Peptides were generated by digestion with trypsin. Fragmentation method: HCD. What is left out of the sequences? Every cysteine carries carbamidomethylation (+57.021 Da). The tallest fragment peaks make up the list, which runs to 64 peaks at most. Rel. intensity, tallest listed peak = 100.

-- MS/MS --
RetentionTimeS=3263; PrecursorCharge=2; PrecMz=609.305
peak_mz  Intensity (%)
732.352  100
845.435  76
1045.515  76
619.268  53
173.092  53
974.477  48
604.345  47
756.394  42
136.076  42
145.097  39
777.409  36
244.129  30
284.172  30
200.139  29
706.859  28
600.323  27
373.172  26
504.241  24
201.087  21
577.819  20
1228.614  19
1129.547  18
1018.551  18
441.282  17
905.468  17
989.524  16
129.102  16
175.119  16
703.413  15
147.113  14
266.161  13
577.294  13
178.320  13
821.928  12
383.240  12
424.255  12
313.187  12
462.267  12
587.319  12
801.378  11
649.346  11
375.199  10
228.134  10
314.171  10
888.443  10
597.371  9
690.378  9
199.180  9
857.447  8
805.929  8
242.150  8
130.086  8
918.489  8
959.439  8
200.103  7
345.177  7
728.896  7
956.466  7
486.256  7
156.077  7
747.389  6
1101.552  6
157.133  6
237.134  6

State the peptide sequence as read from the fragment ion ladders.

Precursor: m/z 609.305; charge: 2+; neutral mass: 1216.595 Da.

Stepping through the y ions from the C-terminus, beginning from water plus a proton (19.018):
y1 175.119: +156.101 = R
y3 375.199: +200.080 = perhaps A + E (order unknown)
y4 504.241: +129.042 = E
y5 619.268: +115.027 = D
y6 732.352: +113.084 = L/I
y7 845.435: +113.083 = L/I
y8 974.477: +129.042 = E
y9 1045.515: +71.038 = A
From: last y ion; to: whole peptide (MH+); difference: 172.09 = perhaps A + T (order unknown)

In the b series, reading runs from the N-terminus and begins at a proton (1.007):
b2 173.092: +172.085 = perhaps A + T (order unknown)
b3 244.129: +71.037 = A
b4 373.172: +129.043 = E
b5 486.256: +113.084 = L/I

Together the steps give [172.085]AELLDE[200.080]R, with each open stretch written as its mass. Read L as L or I.

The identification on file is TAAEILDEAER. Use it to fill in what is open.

172.085 Da is TA, whose residues add up to 172.085.
200.080 Da is AE, whose residues add up to 200.080.
The peptide's calculated mass is 1216.594 Da.

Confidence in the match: 99%
Peaks accounted for: 145.097 a(2)+ | 173.092 b(2)+ | 175.119 y(1)+ | 201.087 int AE | 244.129 b(3)+ | 314.171 int AEI | 345.177 a(4)+ | 373.172 b(4)+ | 375.199 y(3)+ | 486.256 b(5)+ | 504.241 y(4)+ | 619.268 y(5)+ | 732.352 y(6)+ | 845.435 y(7)+ | 956.466 y(8)-H2O+ | 974.477 y(8)+ | 1045.515 y(9)+